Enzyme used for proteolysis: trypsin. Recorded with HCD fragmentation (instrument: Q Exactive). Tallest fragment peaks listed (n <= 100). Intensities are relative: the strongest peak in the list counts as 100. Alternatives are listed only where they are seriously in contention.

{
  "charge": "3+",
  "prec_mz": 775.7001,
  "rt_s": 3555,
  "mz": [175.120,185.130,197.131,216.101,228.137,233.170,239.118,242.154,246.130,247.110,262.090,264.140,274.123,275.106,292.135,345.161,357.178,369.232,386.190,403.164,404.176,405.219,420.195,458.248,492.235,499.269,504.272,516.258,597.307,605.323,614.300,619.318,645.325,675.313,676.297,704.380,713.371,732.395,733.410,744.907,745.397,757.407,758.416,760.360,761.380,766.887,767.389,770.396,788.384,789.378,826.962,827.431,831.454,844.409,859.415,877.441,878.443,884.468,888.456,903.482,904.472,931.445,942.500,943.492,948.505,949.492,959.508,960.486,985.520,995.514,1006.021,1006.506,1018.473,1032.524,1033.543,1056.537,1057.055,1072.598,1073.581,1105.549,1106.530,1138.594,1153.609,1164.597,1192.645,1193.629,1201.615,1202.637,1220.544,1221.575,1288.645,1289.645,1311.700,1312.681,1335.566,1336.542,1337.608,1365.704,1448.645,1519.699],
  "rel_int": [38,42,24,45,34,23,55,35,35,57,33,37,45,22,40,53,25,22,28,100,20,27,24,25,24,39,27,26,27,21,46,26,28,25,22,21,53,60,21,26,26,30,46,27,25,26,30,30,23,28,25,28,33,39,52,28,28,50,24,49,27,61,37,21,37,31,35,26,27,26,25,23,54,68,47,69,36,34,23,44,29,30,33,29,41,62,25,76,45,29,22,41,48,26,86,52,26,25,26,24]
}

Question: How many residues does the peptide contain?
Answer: The peptide has 20 residues.

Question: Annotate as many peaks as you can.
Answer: 264.140: a2; 274.123: b2-18; 275.106: b2-17; 292.135: b2; 357.178: y6^2+; 403.164: b3-17; 405.219: int. YQI; 420.195: b3; 458.248: int. IC(+57.02)LA; 499.269: y4; 516.258: b4-17; 614.300: y5; 675.313: b5-18; 676.297: b5-17; 713.371: y6; 760.360: y14^2+; 788.384: b6-18; 789.378: b6-17; 844.409: y7; 859.415: b7-18; 877.441: b7; 878.443: b7 13C; 931.445: y8; 1018.473: y9; 1105.549: b9; 1220.544: y11; 1335.566: y12; 1448.645: y13; 1519.699: y14

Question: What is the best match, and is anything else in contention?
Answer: QYQIC(+57.02)LAIDDSSSMVDNHTK (99%)

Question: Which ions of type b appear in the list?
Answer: b2, b3, b7 and b9.